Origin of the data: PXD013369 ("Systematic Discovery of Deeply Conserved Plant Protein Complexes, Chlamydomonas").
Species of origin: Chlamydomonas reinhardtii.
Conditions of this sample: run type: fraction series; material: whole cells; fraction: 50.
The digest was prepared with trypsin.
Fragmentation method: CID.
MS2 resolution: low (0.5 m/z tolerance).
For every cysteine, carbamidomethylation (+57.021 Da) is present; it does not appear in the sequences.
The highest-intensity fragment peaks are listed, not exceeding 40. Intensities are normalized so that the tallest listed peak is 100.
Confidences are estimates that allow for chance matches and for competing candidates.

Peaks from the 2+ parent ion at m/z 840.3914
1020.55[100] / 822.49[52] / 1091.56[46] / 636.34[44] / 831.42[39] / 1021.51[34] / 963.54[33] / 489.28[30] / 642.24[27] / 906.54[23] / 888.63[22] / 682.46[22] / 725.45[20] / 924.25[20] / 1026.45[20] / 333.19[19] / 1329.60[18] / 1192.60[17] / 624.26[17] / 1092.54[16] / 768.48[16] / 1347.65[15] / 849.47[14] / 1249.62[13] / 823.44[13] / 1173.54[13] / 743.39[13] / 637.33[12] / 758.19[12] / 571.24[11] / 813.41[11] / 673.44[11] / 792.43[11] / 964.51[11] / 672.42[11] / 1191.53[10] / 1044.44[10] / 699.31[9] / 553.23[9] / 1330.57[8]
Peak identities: y3 +TGR = 333.19, y5 +GV = 489.28, y6 +F = 636.34, y8 +GV = 792.43, y9 +G = 849.47, y10 +G = 906.54, y11 +G = 963.54, y12 +G = 1020.55, y13 +A = 1091.56, y14 +T = 1192.60, y15 +G = 1249.62, y17^2 +GG = 682.46, y19^2 +GD = 768.48, b15 = 1044.44, b16 +F = 1191.53, b18 +GV = 1347.65, y17-18^2 = 673.44, b8-18 = 571.24, b9-18 = 642.24, b10-18 = 699.31, b12-18 = 813.41, b15-18 = 1026.45, b16-18 = 1173.54, b18-18 = 1329.60, y6 13C = 637.33, y11 13C = 964.51, y12 13C = 1021.51, y13 13C = 1092.54
Call: GSGDGGGTAGGGGGVFGVTGR
Match probability: 0.99
Intensity explained: 72% | Bonds covered: 13 of 20 | Protein: Uncharacterized protein (CHLRE_09g406416v5, A0A2K3DF93) | Protein positions: 106-126 | Protein's organism: Chlamydomonas reinhardtii | Order not shown by the fragments: G1-S2, G3-D4, G14-V15, G17-V18, T19-R21